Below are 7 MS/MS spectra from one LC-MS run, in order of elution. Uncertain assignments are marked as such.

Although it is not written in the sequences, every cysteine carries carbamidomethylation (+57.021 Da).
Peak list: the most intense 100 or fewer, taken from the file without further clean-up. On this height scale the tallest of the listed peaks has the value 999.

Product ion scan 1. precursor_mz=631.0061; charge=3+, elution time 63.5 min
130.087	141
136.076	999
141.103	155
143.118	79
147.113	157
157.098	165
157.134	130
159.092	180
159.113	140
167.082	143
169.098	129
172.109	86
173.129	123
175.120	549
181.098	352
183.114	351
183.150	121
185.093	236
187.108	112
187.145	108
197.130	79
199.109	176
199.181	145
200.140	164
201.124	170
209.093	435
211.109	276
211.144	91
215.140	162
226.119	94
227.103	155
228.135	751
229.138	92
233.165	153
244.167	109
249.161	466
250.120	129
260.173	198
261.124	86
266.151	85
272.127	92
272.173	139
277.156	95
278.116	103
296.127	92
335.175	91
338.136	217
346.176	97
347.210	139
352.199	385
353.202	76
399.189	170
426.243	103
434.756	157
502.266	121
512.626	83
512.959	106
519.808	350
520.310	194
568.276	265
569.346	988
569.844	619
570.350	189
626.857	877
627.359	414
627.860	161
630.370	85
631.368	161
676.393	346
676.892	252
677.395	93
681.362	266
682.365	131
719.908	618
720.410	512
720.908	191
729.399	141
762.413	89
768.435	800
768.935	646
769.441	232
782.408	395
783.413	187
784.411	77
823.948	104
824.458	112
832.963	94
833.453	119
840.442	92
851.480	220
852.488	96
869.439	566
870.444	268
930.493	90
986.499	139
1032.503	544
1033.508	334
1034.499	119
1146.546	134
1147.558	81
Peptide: EPEPSVDVGLPLRPTER [firm, 99%]
What each peak is: y1 175.120, a2 199.109, b2-H2O 209.093, b2 227.103, int(DVG) 272.127, b3-H2O 338.136, int(PSVD) 399.189, y7-NH3 2+ 426.243, y7 2+ 434.756, y4 502.266, y14 3+ 512.626, y14 3+ 13C 512.959, y9 2+ 519.808, y9 2+ 13C 520.310, y10 2+ 569.346, y10 2+ 13C 569.844, y10 2+ 13C2 570.350, y11 2+ 626.857, y11 2+ 13C 627.359, y11 2+ 13C2 627.860, y12 2+ 676.393, y12 2+ 13C 676.892, y12 2+ 13C2 677.395, y13 2+ 719.908, y13 2+ 13C 720.410, y13 2+ 13C2 720.908, y14 2+ 768.435, y14 2+ 13C 768.935, y14 2+ 13C2 769.441, y15-H2O 2+ 823.948, y15 2+ 832.963, y7-NH3 851.480, y7-NH3 13C 852.488

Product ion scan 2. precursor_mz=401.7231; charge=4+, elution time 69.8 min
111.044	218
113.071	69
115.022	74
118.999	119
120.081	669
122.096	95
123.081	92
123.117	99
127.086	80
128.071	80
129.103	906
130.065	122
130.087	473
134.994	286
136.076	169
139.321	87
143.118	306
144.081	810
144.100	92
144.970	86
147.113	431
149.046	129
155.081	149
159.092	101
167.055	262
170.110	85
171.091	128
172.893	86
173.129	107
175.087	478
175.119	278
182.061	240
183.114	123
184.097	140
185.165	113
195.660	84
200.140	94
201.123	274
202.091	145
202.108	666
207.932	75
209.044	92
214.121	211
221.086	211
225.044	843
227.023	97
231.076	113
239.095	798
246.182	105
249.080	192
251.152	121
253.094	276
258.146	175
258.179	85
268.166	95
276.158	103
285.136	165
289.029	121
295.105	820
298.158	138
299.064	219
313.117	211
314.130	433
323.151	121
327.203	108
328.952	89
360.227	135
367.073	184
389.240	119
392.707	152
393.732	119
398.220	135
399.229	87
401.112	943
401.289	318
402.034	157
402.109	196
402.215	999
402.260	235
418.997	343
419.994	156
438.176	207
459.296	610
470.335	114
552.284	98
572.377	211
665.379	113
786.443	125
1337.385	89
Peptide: NAHDIPGIFHLIEK [good, 90%]
What each peak is: imm. F 120.081, y1-H2O 129.103, y1-NH3 130.087, y1 147.113, y2-H2O 258.146, y2 276.158, b3 323.151, y3 389.240, y6 2+ 393.732, b4 438.176, y6 786.443

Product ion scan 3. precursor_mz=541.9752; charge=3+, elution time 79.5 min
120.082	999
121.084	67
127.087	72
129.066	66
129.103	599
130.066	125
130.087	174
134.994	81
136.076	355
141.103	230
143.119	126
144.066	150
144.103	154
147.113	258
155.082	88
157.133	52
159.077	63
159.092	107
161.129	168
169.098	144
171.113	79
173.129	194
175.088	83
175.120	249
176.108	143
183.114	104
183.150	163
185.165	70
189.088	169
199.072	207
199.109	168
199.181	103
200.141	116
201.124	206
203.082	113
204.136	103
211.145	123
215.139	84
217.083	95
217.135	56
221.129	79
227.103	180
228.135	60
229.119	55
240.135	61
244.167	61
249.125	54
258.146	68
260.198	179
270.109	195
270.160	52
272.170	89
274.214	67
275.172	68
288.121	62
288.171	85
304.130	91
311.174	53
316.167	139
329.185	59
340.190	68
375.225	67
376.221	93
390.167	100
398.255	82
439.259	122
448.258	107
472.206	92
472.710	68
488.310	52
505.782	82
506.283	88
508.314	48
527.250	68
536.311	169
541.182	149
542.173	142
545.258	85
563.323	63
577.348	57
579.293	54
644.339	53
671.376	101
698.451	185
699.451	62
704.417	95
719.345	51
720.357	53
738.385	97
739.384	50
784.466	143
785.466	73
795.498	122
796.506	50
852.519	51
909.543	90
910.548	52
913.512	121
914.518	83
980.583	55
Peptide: DTAVTGVAGGPPLIDIK [firm, 99%]
What each peak is: y1-H2O 129.103, y1-NH3 130.087, y1 147.113, a2 189.088, b2-H2O 199.072, b2 217.083, y2 260.198, b3-H2O 270.109, b3 288.121, y3 375.225, y7 2+ 398.255, y4 488.310, b6-H2O 527.250, b6 545.258, y6 698.451, y6 13C 699.451, y15 2+ 704.417, y7 795.498, y7 13C 796.506, y8 852.519, y9 909.543, y9 13C 910.548, y10 980.583

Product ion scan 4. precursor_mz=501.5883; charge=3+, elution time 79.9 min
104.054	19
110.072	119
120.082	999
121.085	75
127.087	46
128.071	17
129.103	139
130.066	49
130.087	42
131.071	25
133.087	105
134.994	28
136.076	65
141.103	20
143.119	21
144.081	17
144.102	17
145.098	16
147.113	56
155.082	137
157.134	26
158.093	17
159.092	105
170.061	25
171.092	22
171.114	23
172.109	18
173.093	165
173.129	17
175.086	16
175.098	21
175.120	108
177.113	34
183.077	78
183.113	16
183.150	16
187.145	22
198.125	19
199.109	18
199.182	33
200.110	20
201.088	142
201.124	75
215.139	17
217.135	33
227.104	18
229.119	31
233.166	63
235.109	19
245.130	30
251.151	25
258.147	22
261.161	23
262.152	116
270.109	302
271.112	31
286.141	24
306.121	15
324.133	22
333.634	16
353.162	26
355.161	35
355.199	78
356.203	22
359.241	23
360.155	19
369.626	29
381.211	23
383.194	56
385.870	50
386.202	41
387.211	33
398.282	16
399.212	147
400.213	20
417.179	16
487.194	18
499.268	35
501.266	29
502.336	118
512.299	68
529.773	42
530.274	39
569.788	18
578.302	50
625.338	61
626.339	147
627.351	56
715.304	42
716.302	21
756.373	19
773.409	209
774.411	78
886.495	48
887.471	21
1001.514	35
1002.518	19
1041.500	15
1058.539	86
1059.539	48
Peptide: EAFPGDIFNLHSR [fair, 70%]; or EAFPGDIFNIHSR [speculative, 30%]
These differ only by I and L, which have the same mass.
What each peak is for the leading candidate: imm. H 110.072, imm. F 120.082, imm. F 13C 121.085, int(PG-CO) 127.087, int(PG) 155.082, y1-NH3 158.093, a2 173.093, y1 175.120, b2-H2O 183.077, y3 2+ 200.110, b2 201.088, int(DI-CO) 201.124, int(DI) 229.119, int(IF-CO) 233.166, y2-NH3 245.130, int(LH) 251.151, int(IF) 261.161, y2 262.152, int(PGD) 270.109, int(PGD) 13C 271.112, int(GDI) 286.141, int(PGDI) 383.194, y10 3+ 385.870, y10 3+ 13C 386.202, y6 2+ 387.211, y3 399.212, y3 13C 400.213, int(FPGD) 417.179, y4 512.299, y9 2+ 529.773, y9 2+ 13C 530.274, y10-NH3 2+ 569.788, y10 2+ 578.302, y5 626.339, y6-NH3 756.373, y6 773.409, y6 13C 774.411, y7 886.495, y8 1001.514, y8 13C 1002.518, y9 1058.539, y9 13C 1059.539

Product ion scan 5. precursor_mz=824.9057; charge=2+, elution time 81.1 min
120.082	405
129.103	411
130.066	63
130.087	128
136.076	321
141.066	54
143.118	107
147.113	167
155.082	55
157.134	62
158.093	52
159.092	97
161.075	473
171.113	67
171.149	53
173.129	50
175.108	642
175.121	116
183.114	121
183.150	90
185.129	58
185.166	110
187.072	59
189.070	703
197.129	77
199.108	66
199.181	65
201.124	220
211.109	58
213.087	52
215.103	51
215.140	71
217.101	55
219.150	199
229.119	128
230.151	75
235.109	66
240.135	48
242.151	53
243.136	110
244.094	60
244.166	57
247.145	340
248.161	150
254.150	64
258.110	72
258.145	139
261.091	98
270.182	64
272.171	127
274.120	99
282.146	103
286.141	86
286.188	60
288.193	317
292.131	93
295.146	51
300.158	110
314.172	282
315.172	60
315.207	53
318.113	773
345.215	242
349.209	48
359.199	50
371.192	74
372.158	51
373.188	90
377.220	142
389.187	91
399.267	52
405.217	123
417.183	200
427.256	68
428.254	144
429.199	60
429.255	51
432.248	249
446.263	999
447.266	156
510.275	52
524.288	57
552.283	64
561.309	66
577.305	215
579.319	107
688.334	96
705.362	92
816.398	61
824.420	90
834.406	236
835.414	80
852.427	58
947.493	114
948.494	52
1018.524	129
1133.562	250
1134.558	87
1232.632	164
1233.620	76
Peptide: GMEVVDAIEQMPTTK [firm, 99%]
What each peak is: y1-H2O 129.103, y1-NH3 130.087, y1 147.113, a2 161.075, b2 189.070, y2-H2O 230.151, y2 248.161, int(VDA) 286.141, int(DAI) 300.158, int(VVD) 314.172, b3 318.113, y3 349.209, int(IEQ) 371.192, a4 389.187, b4 417.183, y4-H2O 428.254, int(DAIE) 429.199, y4-H2O 13C 429.255, y4 446.263, y4 13C 447.266, y5 577.305, y6-NH3 688.334, y6 705.362, p-NH3 2+ 816.398, y7 834.406, y7 13C 835.414, y8 947.493, y8 13C 948.494, y9 1018.524, y10 1133.562, y10 13C 1134.558, y11 1232.632

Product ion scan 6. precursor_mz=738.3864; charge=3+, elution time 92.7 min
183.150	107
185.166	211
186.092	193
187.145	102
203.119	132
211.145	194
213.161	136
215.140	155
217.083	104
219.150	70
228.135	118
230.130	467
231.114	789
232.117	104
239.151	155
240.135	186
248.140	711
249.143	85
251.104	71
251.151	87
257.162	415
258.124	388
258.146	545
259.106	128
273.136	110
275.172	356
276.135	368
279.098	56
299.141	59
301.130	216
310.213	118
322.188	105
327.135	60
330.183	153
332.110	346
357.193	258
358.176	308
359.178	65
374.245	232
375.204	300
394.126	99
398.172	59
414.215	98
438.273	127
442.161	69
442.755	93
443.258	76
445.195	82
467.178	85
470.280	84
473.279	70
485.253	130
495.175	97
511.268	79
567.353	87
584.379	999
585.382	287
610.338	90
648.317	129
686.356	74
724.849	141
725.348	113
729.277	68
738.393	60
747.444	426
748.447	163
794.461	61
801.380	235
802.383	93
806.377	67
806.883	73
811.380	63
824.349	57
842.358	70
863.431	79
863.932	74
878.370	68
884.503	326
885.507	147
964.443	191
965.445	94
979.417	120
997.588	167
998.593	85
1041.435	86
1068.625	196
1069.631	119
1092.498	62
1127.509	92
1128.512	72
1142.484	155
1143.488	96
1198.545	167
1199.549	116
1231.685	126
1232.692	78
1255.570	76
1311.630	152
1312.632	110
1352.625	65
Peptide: QFVLTDDYYALHYPLVQK [firm, 99%]
What each peak is: int(PL-CO) 183.150, int(VL-CO) 185.166, int(LT-CO) 187.145, int(PL) 211.145, int(VL) 213.161, int(LT) 215.140, int(TD) 217.083, int(VQ) 228.135, a2 248.140, a2 13C 249.143, int(DY-CO) 251.104, int(LH) 251.151, y2-H2O 257.162, b2-H2O 258.124, y2-NH3 258.146, b2-NH3 259.106, int(HY-CO) 273.136, y2 275.172, b2 276.135, int(DY) 279.098, int(YY-CO) 299.141, int(HY) 301.130, int(PLV) 310.213, int(ALH) 322.188, int(YY) 327.135, int(TDD) 332.110, b3-H2O 357.193, b3-NH3 358.176, b3-NH3 13C 359.178, y3 374.245, b3 375.204, int(DDY) 394.126, int(YYA) 398.172, int(LHY) 414.215, int(PLVQ) 438.273, int(DYY) 442.161, y7 2+ 442.755, y7 2+ 13C 443.258, int(LTDD) 445.195, b4-H2O 470.280, int(YPLV) 473.279, int(YALH) 485.253, int(TDDY) 495.175, int(LHYP) 511.268, y5-NH3 567.353, y5 584.379, y5 13C 585.382, b6-H2O 686.356, b12-H2O 2+ 724.849, b12-H2O 2+ 13C 725.348, y6 747.444, y6 13C 748.447, b7-H2O 801.380, b7-H2O 13C 802.383, b13-H2O 2+ 806.377, b13-H2O 2+ 13C 806.883, y14 2+ 863.431, y14 2+ 13C 863.932, y7 884.503, y7 13C 885.507, b8-H2O 964.443, b8-H2O 13C 965.445, y8 997.588, y8 13C 998.593, y9 1068.625, y9 13C 1069.631, b9-H2O 1127.509, b9-H2O 13C 1128.512, b10-H2O 1198.545, b10-H2O 13C 1199.549, y10 1231.685, y10 13C 1232.692, b11-H2O 1311.630, b11-H2O 13C 1312.632

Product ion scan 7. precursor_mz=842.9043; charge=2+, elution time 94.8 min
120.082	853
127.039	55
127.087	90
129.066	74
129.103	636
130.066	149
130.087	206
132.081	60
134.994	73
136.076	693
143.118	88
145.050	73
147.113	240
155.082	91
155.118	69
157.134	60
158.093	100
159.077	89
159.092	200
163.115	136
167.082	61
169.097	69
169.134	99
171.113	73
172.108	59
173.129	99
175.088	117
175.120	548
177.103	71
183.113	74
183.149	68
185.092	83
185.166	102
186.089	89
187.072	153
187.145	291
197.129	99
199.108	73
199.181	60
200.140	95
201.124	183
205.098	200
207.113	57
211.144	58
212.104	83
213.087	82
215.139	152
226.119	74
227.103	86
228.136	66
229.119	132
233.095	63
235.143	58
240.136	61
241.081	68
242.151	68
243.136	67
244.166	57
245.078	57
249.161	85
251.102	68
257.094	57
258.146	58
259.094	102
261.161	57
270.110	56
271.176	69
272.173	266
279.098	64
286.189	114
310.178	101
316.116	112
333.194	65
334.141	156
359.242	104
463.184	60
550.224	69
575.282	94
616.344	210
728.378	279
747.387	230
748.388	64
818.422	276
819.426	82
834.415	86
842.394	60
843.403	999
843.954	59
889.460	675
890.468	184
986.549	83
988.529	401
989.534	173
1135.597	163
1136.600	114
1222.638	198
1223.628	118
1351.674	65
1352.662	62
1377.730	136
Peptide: FGEESFVAAMGAEAIR [firm, 99%]
What each peak is: imm. F 120.082, y1-NH3 158.093, y1 175.120, a2 177.103, b2 205.098, int(VAA) 242.151, y2-NH3 271.176, int(GEE) 316.116, b3 334.141, y3 359.242, b4 463.184, y6 616.344, y7 747.387, y7 13C 748.388, y8 818.422, y8 13C 819.426, y9 889.460, y9 13C 890.468, y10 988.529, y10 13C 989.534, y11 1135.597, y11 13C 1136.600, y12 1222.638, y13 1351.674

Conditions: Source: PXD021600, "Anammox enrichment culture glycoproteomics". The study covers Candidatus Kuenenia stuttgartensis and Candidatus Brocadia sapporoensis. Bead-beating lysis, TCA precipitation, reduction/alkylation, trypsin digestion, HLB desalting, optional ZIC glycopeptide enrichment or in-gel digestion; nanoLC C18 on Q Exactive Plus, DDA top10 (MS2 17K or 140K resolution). Experimental condition: material: enrichment culture biomass. Protease used: trypsin. Fragmentation: HCD.